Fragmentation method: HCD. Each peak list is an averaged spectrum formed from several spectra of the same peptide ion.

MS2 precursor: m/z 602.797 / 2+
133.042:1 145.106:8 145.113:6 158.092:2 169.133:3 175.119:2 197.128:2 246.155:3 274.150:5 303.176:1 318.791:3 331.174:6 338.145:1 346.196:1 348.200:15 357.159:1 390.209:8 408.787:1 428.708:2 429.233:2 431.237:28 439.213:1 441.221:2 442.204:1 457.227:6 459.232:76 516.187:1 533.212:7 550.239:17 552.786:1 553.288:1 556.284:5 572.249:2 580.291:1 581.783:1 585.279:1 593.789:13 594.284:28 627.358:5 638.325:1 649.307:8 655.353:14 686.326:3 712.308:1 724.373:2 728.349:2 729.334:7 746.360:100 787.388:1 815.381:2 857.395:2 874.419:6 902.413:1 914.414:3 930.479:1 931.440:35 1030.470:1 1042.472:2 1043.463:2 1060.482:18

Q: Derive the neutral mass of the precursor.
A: Evaluating 2 × (m/z − 1.00728) gives 1203.579 Da.

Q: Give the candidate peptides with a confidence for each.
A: (+144.10)-EGQPVC(+57.02)SQR - almost certain

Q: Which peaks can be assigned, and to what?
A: y1 +R 175.119; y2 +Q 303.176; y3 +S 390.209; y4 +C(+57.02) 550.239; y5 +V 649.307; y6 +P 746.360; y7 +Q 874.419; y8 +G 931.440; b1 +(+144.10)-E 274.150; b2 +G 331.174; b3 +Q 459.232; b4 +P 556.284; b5 +V 655.353; b6 +C(+57.02) 815.381; b7 +S 902.413; b8 +Q 1030.470; y1-NH3 158.092; y4-NH3 533.212; y6-H2O 728.349; y6-NH3 729.334; y7-NH3 857.395; y7-H2O^2 428.708; y8-NH3 914.414; b3-H2O 441.221; b3-NH3 442.204; b5-NH3 638.325; a1 246.155; a3 431.237; a5 627.358; a6 787.388; prec-H2O^2 593.789; prec-NH3^2 594.284; internal PV-CO 169.133; internal PV 197.128; internal PVC(+57.02) 357.159; internal PVC(+57.02)SQ 572.249; imm. C(cam) 133.042; cleaved tag 145.106

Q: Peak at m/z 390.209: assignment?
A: Ion: y3. m/z: 390.209. Corresponds to the last 3 residues (SQR), charge 1+.

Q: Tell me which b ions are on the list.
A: b1, b2, b3, b4, b5, b6, b7 and b8.

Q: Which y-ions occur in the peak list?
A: y1, y2, y3, y4, y5, y6, y7 and y8.